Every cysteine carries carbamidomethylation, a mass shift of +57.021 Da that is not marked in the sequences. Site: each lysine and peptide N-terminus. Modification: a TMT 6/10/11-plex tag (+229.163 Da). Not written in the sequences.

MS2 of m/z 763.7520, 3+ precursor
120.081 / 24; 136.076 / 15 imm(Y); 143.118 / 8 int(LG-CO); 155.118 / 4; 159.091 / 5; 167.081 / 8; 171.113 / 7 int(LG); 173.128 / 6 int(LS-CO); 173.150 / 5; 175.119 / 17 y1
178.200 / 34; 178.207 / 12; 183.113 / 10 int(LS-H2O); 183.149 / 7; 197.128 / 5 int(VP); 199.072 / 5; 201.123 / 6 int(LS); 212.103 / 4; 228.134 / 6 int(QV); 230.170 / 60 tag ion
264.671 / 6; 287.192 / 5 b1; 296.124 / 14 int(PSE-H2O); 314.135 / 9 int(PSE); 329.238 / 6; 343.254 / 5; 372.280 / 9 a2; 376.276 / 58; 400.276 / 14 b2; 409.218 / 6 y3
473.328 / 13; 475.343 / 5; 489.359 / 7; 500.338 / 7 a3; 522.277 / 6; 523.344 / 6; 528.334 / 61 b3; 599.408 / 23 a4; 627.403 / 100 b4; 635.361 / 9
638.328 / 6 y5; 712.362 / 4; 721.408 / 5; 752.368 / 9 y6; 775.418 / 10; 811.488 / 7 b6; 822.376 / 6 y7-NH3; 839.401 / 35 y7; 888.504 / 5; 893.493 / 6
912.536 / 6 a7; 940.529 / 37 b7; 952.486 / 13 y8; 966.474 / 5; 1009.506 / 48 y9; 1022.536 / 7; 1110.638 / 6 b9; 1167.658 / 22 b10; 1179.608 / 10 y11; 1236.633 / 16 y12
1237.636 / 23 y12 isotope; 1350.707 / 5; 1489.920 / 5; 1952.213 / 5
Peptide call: GLQVPSELGGLGLSNTQYAR (prob. 99%)
PTMs: only the fixed ones
Formula: C97[13C]4H166N27[15N]O32
Calculated monoisotopic mass: 2288.2327 Da
Precursor mass error: +0.6 ppm
Intensity explained: 69%
Cleavages seen: 16 of 19
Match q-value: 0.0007
From protein: Very long-chain specific acyl-CoA dehydrogenase, mitochondrial (Acadvl, P50544)
Protein positions: 144-163
Species: Mus musculus
Neutral mass: 2288.234 Da
Specificity: one end was not made by the enzyme
Order not shown by the fragments: P5-S6, T16-Q17, Y18-A19

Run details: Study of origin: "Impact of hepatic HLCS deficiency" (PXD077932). The origin of the sample is Mus musculus. Sample conditions: run type: fraction series; material: liver; genotype: Hlcs floxed; time: 24 h fasted; tmt mix: eGFP-injected control and iCre-injected Hlcs liver knockout; fraction: 7. Proteins were subjected to digestion with trypsin. The instrument in this experiment was Orbitrap Fusion Lumos; ions were fragmented by HCD.